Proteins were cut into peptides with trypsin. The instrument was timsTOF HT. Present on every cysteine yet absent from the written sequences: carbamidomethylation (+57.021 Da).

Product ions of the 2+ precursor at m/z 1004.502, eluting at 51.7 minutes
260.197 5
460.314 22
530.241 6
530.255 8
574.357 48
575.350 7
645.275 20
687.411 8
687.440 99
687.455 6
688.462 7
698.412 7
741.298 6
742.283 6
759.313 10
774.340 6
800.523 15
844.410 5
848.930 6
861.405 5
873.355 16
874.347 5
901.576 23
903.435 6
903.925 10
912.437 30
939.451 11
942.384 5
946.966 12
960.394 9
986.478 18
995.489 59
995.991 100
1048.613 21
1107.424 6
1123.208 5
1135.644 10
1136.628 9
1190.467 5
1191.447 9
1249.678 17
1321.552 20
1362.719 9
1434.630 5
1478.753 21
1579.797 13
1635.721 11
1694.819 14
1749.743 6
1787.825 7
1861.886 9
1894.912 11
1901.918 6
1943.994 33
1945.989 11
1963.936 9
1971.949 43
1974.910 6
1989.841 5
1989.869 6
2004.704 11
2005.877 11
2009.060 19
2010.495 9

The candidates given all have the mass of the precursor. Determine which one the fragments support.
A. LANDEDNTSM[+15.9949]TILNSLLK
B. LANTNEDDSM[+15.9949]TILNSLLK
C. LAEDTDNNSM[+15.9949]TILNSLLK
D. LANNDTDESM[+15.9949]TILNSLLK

(C)
Per candidate, the matched b and y ions number 17 for A, 17 for B, 24 for C and 17 for D.

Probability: 99%
Annotation: 260.197 (y2), 460.314 (y4), 530.241 (b5), 574.357 (y5), 645.275 (b6), 687.440 (y6), 741.298 (b7-H2O), 742.283 (b7-NH3), 759.313 (b7), 800.523 (y7), 873.355 (b8), 901.576 (y8), 903.435 (y16-H2O 2+), 903.925 (y16-NH3 2+), 912.437 (y16 2+), 939.451 (y17-NH3 2+), 942.384 (b9-H2O), 960.394 (b9), 995.489 (prec-H2O 2+), 995.991 (prec-NH3 2+), 1048.613 (y9), 1107.424 (b10), 1135.644 (y10), 1190.467 (b11-H2O), 1191.447 (b11-NH3), 1249.678 (y11), 1321.552 (b12), 1434.630 (b13), 1478.753 (y13), 1579.797 (y14), 1635.721 (b15), 1694.819 (y15), 1861.886 (b17), 1894.912 (y17)